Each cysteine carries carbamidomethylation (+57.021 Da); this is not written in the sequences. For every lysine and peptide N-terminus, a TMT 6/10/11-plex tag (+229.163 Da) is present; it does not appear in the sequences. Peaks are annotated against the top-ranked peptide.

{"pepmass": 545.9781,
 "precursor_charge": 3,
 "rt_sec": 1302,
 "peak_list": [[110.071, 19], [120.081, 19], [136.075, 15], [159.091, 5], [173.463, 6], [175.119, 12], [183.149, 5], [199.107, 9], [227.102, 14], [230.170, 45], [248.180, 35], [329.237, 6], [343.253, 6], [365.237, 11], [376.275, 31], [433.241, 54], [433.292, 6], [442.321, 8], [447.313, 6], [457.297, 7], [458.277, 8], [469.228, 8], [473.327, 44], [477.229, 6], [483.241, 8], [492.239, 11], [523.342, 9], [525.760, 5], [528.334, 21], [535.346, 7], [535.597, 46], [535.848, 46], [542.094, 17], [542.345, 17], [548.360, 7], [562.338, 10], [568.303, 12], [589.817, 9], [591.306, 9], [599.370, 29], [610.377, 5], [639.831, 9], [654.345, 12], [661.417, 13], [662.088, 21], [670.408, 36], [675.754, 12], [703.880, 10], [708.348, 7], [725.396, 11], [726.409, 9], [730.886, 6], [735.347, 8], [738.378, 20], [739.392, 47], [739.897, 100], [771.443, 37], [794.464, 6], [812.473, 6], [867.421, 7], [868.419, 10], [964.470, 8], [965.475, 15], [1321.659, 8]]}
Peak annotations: no ion series assigned
Proposed peptide: unknown
Measured neutral mass: 1634.912 Da

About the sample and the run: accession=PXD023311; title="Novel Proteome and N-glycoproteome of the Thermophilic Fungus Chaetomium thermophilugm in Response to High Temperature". Sample origin: Thermochaetoides thermophila. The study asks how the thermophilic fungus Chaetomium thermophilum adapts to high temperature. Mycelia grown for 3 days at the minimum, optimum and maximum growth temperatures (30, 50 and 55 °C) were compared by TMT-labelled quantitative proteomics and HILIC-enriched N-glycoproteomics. Experimental condition: strain: CGMCC 3.17990; material: mycelium; medium: CCM medium; time: 3 days growth; temperature: 30, 50 and 55 °C mixed in one TMT set; fraction: 17. Proteolysis: trypsin. Fragmentation: HCD; instrument: Q Exactive Plus.